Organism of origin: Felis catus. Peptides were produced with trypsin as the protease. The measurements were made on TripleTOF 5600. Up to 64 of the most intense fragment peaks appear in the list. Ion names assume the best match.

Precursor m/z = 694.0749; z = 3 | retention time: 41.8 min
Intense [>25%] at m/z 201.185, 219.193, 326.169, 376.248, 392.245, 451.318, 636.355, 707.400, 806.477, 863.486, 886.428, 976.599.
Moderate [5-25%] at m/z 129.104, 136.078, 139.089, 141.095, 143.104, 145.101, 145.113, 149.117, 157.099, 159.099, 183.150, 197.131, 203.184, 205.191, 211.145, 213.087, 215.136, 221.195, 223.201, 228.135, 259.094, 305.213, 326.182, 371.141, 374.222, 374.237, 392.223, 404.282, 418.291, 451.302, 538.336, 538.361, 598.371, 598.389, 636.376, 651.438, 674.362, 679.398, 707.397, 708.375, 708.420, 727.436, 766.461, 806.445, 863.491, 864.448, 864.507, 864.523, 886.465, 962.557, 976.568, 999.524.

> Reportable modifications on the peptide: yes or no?
Yes: an iTRAQ 8-plex tag on the N-terminus and an iTRAQ 8-plex tag on K15.

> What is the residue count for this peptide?
Its length is 15 residues.

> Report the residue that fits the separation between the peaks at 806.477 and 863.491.
A gap of 57.014 fits glycine (G), residue mass 57.021.

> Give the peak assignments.
451.32  y1
651.44  y3
766.46  y4
976.60  y6
392.25  b1
636.38  b3
707.40  b4
806.48  b5
863.49  b6
962.56  b7
228.14  internal-AVG
326.17  internal-PLD
305.21  whole tag

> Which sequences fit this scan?
[iTRAQ8plex]-SPFAVGVAAPLDLSK[iTRAQ8plex] (prob. 0.99)

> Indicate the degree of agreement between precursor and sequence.
The computed m/z is 694.0803; the error is therefore -7.7 ppm.

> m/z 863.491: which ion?
Ion b6 is the peak at m/z 863.491: the first 6 residues (SPFAVG), charge 1+.

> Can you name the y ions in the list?
y1, y3, y4 and y6.

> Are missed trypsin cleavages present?
No missed sites.